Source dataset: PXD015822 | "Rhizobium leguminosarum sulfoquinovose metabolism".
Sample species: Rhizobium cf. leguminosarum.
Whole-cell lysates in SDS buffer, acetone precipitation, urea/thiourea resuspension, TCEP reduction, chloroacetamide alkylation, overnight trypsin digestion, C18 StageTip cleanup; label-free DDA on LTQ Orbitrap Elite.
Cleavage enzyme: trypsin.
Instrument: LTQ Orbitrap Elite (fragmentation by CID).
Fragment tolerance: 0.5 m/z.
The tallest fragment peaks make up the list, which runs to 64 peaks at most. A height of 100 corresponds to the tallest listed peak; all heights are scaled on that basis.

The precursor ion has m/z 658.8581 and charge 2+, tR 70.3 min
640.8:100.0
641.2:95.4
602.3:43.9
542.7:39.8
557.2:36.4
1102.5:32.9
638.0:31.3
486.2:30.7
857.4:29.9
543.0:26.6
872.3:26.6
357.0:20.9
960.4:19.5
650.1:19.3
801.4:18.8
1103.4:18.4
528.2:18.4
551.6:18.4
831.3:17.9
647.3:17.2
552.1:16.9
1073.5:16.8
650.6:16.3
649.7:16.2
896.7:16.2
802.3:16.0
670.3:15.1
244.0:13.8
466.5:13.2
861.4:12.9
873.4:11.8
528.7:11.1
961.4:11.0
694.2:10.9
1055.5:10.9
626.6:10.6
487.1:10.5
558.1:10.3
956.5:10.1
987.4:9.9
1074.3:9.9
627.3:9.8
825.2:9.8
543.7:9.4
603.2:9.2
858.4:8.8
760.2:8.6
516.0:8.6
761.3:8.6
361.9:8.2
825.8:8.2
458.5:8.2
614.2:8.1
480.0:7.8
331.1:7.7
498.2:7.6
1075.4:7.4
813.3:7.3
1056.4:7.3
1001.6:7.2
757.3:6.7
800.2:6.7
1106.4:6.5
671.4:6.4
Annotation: y2 +PK at 244.0, y3 +L at 357.0, y4 +E at 486.2, y5 +A at 557.2, y6 +I at 670.3, y7 +M at 801.4, y8 +A at 872.3, y9 +E at 1001.6, y10 +T at 1102.5, y11 2+ +T at 602.3, b5 at 516.0, b6 +M at 647.3, b7 +I at 760.2, b8 +A at 831.3, b9 +E at 960.4, b10 +L at 1073.5, y10-H2O 2+ at 542.7, b5-H2O at 498.2, b8-H2O at 813.3, b10-H2O at 1055.5, precursor-H2O 2+ at 649.7, y4 isotope at 487.1, y5 isotope at 558.1, y6 isotope at 671.4, y8 isotope at 873.4, b9 isotope at 961.4, b10-H2O isotope at 1056.4, b10 isotope at 1074.3, y10 isotope at 1103.4
Top hit: ITTEAMIAELPK, probability 99%
Formula: C58H101N13O19S
Calculated mass: 1315.7057 Da
Error: -3.1 ppm
Matched intensity: 45%
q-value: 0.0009
Precursor neutral mass: 1315.702 Da
Peptide ends: one end was not made by the enzyme